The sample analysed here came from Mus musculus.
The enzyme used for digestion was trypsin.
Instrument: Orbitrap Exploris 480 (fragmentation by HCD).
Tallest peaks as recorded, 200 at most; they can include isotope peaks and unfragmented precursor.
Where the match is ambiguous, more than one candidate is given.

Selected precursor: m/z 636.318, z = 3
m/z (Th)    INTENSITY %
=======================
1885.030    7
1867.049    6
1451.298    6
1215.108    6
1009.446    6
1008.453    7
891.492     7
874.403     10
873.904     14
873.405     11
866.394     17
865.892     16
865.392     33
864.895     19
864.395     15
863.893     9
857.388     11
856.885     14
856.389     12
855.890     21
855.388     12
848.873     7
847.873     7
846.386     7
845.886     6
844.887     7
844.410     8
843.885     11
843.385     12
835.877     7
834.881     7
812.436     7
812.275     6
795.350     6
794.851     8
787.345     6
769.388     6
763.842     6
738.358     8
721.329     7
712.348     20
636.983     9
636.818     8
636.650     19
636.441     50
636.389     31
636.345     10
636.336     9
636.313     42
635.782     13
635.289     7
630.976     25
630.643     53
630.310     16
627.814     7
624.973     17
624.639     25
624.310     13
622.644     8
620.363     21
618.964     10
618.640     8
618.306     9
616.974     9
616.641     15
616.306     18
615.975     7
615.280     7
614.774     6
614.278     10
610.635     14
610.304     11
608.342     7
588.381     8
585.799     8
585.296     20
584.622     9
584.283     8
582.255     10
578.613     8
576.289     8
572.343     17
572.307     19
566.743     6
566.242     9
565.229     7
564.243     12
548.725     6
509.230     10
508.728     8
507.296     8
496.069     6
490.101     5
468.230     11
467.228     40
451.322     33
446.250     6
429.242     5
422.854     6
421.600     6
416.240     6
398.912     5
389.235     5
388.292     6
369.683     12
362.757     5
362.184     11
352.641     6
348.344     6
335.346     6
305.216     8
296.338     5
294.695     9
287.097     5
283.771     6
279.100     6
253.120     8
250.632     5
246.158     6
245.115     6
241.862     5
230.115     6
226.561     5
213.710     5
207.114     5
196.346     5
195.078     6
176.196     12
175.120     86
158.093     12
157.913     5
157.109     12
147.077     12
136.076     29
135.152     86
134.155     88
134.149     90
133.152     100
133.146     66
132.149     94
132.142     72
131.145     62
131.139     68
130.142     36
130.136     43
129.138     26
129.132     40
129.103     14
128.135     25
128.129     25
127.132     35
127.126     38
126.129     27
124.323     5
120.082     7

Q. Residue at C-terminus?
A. R, arginine.

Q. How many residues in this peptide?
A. 12 residues in total.

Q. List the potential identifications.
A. (tmtpro)-SIDRDYDRDYER
Estimated probability: 99%

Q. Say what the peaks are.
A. 175.120 is y1 +R; 467.228 is y3 +YE; 582.255 is y4 +D; 738.358 is y5 +R; 369.683 is y5²⁺; 508.728 is y7²⁺ +YD; 566.242 is y8²⁺ +D; 620.363 is b3 +(tmtpro)-SID; 891.492 is b5 +RD; 446.250 is b5²⁺; 585.296 is b7²⁺ +YD; 157.109 is y1-H2O; 158.093 is y1-NH3; 564.243 is y4-H2O; 565.229 is y4-NH3; 721.329 is y5-NH3; 576.289 is b7-H2O²⁺; 712.348 is b9-NH3²⁺; 630.310 is precursor-H2O³⁺; 630.643 is precursor-NH3³⁺; 636.313 is precursor³⁺; 136.076 is Y immonium; 305.216 is tag ion; 126.129 is reporter; 127.126 is reporter; 127.132 is reporter; 128.129 is reporter; 128.135 is reporter; 129.132 is reporter; 129.138 is reporter; 130.136 is reporter; 130.142 is reporter; 131.139 is reporter; 131.145 is reporter; 132.142 is reporter; 132.149 is reporter; 133.146 is reporter; 133.152 is reporter; 134.149 is reporter; 134.155 is reporter; 135.152 is reporter; 468.230 is y3 isotope; 509.230 is y7²⁺ isotope; 566.743 is y8²⁺ isotope; 585.799 is b7²⁺ isotope; 630.976 is precursor-NH3³⁺ isotope